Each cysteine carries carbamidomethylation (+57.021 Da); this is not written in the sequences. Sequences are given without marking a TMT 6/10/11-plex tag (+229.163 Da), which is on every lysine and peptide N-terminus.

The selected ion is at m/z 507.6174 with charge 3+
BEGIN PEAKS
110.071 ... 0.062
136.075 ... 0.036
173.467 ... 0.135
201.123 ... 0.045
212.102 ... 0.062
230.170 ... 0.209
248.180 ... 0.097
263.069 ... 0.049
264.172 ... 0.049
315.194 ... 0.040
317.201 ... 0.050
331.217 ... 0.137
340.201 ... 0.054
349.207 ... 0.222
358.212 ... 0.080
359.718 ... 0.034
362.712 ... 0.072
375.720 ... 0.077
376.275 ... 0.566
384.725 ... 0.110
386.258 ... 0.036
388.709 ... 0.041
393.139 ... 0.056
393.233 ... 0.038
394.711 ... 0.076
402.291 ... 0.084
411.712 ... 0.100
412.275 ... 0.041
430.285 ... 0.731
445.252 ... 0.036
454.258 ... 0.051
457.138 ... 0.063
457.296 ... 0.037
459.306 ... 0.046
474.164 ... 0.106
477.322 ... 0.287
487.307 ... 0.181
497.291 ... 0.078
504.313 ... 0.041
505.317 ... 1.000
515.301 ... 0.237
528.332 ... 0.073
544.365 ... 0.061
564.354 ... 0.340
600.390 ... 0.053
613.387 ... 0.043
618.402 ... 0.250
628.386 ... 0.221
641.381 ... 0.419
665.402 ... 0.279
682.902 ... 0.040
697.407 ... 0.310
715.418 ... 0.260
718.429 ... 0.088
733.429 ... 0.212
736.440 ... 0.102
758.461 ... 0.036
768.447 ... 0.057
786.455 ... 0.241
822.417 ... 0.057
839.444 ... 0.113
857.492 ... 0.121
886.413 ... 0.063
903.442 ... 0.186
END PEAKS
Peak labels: y1 at 376.275, y2 at 505.317, y3 at 618.402, y4 at 733.429, b1 at 331.217, b2 at 430.285, b4 at 641.381, b6 at 903.442, y2-H2O at 487.307, y3-H2O at 600.390, y4-H2O at 715.418, y4-H2O 2+ at 358.212, b2-H2O at 412.275, b6-CH4SO at 839.444, b6-NH3 at 886.413, a2 at 402.291, a4 at 613.387, internal PN at 212.102, internal M(ox)D at 263.069, internal PNM(ox)D at 474.164, cleaved tag at 230.170
Hits:
1. TVPNM(ox)DIEK [99%]
Mods: oxidation on M5
Chemical formula: C60[13C]8H115N13[15N]2O21S
Theoretical neutral mass: 1519.8322 Da
Error: -1.2 ppm
Intensity explained: 53%
Bond coverage: 7 of 8
Source protein: Glutamate carboxypeptidase-like protein (CTHT_0040340, G0S9Y6)
Species: Chaetomium thermophilum
Neutral mass: 1519.830 Da
Order taken from the database: P3-N4

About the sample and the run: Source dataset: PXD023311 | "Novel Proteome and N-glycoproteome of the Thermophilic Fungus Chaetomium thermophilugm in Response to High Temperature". Organism(s): Thermochaetoides thermophila. The proteins underwent trypsin digestion. Peptides were fragmented with HCD and the spectra were recorded on Q Exactive Plus.